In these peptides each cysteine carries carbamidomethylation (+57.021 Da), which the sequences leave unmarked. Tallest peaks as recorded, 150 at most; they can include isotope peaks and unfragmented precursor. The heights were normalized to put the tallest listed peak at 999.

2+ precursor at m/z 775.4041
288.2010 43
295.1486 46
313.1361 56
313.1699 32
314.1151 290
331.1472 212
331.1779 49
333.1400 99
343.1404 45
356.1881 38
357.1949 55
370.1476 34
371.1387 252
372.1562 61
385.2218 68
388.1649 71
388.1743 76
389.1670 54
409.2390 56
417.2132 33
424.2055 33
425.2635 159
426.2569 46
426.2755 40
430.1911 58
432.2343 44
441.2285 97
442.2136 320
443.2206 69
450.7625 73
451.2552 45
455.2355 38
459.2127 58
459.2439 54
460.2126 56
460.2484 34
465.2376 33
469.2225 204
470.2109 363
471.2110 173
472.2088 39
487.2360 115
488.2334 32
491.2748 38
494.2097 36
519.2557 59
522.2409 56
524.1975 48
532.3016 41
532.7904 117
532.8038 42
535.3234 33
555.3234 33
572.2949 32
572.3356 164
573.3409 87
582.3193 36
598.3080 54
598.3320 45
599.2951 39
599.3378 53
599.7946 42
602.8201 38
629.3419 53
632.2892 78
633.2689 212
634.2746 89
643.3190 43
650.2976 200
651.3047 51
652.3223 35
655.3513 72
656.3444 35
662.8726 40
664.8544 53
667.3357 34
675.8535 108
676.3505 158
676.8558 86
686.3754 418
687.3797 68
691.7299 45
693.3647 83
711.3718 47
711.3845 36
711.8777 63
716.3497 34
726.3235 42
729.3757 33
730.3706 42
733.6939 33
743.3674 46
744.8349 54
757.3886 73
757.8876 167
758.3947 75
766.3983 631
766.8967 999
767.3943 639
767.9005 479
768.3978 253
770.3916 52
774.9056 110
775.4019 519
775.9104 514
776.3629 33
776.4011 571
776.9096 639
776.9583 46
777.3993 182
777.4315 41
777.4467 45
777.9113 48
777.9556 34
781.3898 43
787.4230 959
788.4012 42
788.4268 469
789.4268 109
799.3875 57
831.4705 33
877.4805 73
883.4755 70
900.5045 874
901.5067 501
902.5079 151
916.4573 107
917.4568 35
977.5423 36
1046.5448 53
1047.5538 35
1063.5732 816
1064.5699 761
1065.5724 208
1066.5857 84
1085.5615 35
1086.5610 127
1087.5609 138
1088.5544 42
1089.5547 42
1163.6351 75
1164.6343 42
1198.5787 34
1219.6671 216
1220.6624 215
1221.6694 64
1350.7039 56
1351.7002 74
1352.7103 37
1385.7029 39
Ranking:
  QAMGVYITNFHIR - 99%
Chemical formula: C70H108N20O18S
Calculated mass: 1548.7871 Da
Precursor mass error: +4.2 ppm
Share of listed intensity explained: 67%
Order not shown by the fragments: I12-R13
Peak assignments: 288.20 y2, 425.26 y3, 572.34 y4, 686.38 y5, 787.42 y6, 900.50 y7, 450.76 y7^2, 1063.57 y8, 1219.67 y10, 1350.70 y11, 675.85 y11^2, 711.37 y12^2, 331.15 b3, 388.16 b4, 487.24 b5, 650.30 b6, 770.39 y6-NH3, 883.48 y7-NH3, 1046.54 y8-NH3, 667.34 y11-NH3^2, 313.14 b3-H2O, 314.12 b3-NH3, 371.14 b4-NH3, 469.22 b5-H2O, 470.21 b5-NH3, 632.29 b6-H2O, 633.27 b6-NH3, 766.40 parent-H2O^2, 766.90 parent-NH3^2, 775.40 parent^2, 471.21 b5-NH3 M+1, 573.34 y4 M+1, 634.27 b6-NH3 M+1, 651.30 b6 M+1, 676.35 y11^2 M+1, 676.86 y11^2 M+2, 687.38 y5 M+1, 711.88 y12^2 M+1, 767.39 parent-NH3^2 M+1, 767.90 parent-NH3^2 M+2, 768.40 parent-NH3^2 M+3, 775.91 parent^2 M+1, 788.43 y6 M+1, 789.43 y6 M+2, 901.51 y7 M+1, 902.51 y7 M+2, 1047.55 y8-NH3 M+1, 1064.57 y8 M+1, 1065.57 y8 M+2, 1220.66 y10 M+1, 1221.67 y10 M+2, 1351.70 y11 M+1, 1352.71 y11 M+2
Probable second peptide in the scan: YGIQGLWMNVHTK/2 at m/z 773.90, with 385.22 y3, 519.26 b5, 598.33 y5, 729.38 y6, 1085.56 y9

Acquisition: Species sampled: Adineta vaga. Experimental condition: material: whole animal soluble protein extract. enzyme=trypsin. The instrument was timsTOF Pro.